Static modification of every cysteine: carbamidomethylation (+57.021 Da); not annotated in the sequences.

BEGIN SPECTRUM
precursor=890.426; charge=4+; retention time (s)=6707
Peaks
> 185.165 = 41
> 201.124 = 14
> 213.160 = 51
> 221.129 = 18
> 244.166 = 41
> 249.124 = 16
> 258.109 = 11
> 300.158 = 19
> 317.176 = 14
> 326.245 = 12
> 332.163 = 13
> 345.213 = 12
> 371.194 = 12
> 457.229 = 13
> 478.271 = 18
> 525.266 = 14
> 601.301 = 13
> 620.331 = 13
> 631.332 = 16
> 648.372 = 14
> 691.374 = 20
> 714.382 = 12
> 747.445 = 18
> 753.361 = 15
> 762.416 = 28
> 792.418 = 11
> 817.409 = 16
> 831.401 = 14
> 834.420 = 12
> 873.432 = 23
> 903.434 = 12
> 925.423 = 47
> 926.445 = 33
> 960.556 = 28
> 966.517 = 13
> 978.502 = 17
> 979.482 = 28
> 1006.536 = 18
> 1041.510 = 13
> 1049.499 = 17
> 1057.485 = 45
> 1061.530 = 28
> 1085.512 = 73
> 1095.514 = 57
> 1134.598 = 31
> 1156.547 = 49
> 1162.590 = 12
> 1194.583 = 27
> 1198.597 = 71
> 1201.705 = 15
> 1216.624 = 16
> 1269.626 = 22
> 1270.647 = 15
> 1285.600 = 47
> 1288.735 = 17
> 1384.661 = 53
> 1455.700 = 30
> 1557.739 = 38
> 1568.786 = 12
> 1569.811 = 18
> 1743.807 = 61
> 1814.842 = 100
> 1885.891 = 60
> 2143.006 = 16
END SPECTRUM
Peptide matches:
1. LVTYLDEAEVELYNAISYQQGEQAETYQYK	tentative, 60%
Precursor neutral mass: 3557.675 Da
Peak identities: {"a2": 185.165, "b2": 213.160, "y4": 601.301, "y6": 831.401, "b7": 834.420}

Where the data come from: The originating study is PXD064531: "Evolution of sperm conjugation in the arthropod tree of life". Conditions of this sample: organism: Cuerna striata; material: spermatostyles (pooled from several males); extract: SDS-PAGE gel slice, in-gel tryptic digest; fraction: gel slice 4. Digestion enzyme: trypsin. Instrument used: Orbitrap Fusion Lumos.